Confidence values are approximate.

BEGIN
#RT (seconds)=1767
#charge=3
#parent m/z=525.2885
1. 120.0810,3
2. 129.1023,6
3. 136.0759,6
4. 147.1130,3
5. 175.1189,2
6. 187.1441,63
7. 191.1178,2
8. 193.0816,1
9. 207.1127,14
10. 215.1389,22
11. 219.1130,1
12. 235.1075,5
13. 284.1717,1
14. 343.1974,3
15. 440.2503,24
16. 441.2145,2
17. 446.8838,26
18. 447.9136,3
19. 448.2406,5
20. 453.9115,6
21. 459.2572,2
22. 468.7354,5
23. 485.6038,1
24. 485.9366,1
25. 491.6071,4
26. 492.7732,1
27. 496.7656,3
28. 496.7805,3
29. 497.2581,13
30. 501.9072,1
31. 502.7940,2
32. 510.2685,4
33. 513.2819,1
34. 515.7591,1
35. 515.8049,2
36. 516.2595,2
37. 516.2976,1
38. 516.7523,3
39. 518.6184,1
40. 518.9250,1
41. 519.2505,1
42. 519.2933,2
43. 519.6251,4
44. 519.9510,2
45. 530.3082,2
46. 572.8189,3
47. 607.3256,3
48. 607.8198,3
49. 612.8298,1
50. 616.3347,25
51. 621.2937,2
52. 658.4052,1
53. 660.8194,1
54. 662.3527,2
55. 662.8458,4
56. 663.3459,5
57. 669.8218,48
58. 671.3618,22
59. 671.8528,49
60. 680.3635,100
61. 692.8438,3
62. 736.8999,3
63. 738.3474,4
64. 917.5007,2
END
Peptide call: TIQSNIC[Carbamidomethyl]VKVFHK
Estimated probability: 0.99
Modifications: carbamidomethylation on C7
Monoisotopic mass: 1572.8446 Da
Mass error: -0.6 ppm
Matched intensity: 60%
Measured neutral mass: 1572.844 Da
Residues the ladder does not order: N5-I6, C7-V8, V10-F11
Peak assignments: 680.3635 is y11^2+ | 187.1441 is a2 | 671.8528 is y11-NH3^2+ | 616.3347 is y10^2+ | 215.1389 is b2 | 671.3618 is y11-H2O^2+ | 453.9115 is y11^3+ | 129.1023 is y1-H2O | 491.6071 is y12^3+ | 572.8189 is y9^2+ | 147.1130 is y1 | 607.8198 is y10-NH3^2+ | 343.1974 is b3 | 120.0810 is imm. F | 607.3256 is y10-H2O^2+ | 736.8999 is y12^2+ | 459.2572 is y7^2+ | 917.5007 is y7 | 530.3082 is y4 | 658.4052 is y5 | 284.1717 is y2 | 513.2819 is y4-NH3

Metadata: Recorded for this sample: run type: standard. Method used for fragmentation: HCD. The sample consists of synthetic peptides.